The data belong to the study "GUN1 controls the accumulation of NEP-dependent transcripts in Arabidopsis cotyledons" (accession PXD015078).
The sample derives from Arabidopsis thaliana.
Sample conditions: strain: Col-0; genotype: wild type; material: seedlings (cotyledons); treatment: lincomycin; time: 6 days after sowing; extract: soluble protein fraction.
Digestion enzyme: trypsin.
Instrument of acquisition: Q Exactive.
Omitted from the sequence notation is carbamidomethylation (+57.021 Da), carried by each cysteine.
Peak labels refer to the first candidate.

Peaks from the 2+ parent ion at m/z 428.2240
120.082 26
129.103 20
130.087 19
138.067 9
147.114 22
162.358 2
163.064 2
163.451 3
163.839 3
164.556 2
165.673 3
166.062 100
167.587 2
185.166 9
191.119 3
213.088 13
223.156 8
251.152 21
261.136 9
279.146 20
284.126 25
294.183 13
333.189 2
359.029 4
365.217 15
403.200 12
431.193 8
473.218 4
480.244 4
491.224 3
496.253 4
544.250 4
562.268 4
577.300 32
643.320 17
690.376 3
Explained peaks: imm. F at 120.082, y1-H2O at 129.103, y1-NH3 at 130.087, a1 at 138.067, y1 at 147.114, b1 at 166.062, internal-PD at 213.088, a2 at 251.152, b2-H2O at 261.136, b2 at 279.146, internal-PDA at 284.126, y2 at 294.183, y3 at 365.217, internal-PDAF at 431.193, b4-H2O at 473.218, y4 at 480.244, b4 at 491.224, b5-H2O at 544.250, b5 at 562.268, y5 at 577.300, y6 at 690.376
What it could be: {"[+27.9949]-HLPDAFK": 0.90}
Modified residues: formylation on the N-terminus; Calculated mass: 854.4287 Da; Intensity explained: 83%; Cleavages seen: 6 of 6; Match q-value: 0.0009; From protein: Ketol-acid reductoisomerase, chloroplastic (At3g58610, Q05758); Position in protein: 111-117; Taxon: Arabidopsis thaliana; Precursor neutral mass: 854.433 Da; Stretches of unproven order: none